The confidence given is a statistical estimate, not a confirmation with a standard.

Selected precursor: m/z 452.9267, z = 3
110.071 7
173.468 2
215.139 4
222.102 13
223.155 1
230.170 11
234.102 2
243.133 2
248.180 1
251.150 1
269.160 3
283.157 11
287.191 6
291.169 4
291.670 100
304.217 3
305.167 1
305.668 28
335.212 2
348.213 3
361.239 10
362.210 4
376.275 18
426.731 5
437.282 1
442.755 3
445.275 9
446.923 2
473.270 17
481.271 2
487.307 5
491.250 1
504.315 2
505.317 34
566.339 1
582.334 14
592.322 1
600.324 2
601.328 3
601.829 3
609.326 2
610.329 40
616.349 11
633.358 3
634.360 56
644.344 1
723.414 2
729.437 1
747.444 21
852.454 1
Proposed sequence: [TMT6plex]-GWHLEEK[TMT6plex] - 99%
Mods: a TMT 6/10/11-plex tag on the N-terminus and a TMT 6/10/11-plex tag on K7
Formula: C57[13C]8H99N13[15N]2O16
Explained intensity: 64%
Protein match: Malate synthase (CTHT_0012510, G0S166)
Residues: 171-177
Organism: Chaetomium thermophilum
Order not fixed by the main ion series: none
Identified fragments: 110.071 (imm. H), 215.139 (internal LE-CO), 223.155 (internal HL-CO), 230.170 (whole tag), 243.133 (internal LE), 251.150 (internal HL), 287.191 (b1), 305.668 (b3++), 362.210 (b4++), 376.275 (y1), 426.731 (b5++), 442.755 (y5++), 445.275 (a2), 446.923 (parent-H2O+++), 473.270 (b2), 487.307 (y2-H2O), 491.250 (b6++), 505.317 (y2), 582.334 (a3), 592.322 (b3-H2O), 610.329 (b3), 616.349 (y3-H2O), 634.360 (y3), 723.414 (b4), 729.437 (y4-H2O), 747.444 (y4), 852.454 (b5)

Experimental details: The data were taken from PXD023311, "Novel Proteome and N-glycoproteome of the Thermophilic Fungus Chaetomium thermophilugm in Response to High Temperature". The sample analysed here came from Thermochaetoides thermophila. Cleavage enzyme: trypsin. For these measurements the instrument was Q Exactive Plus and fragmentation was done by HCD.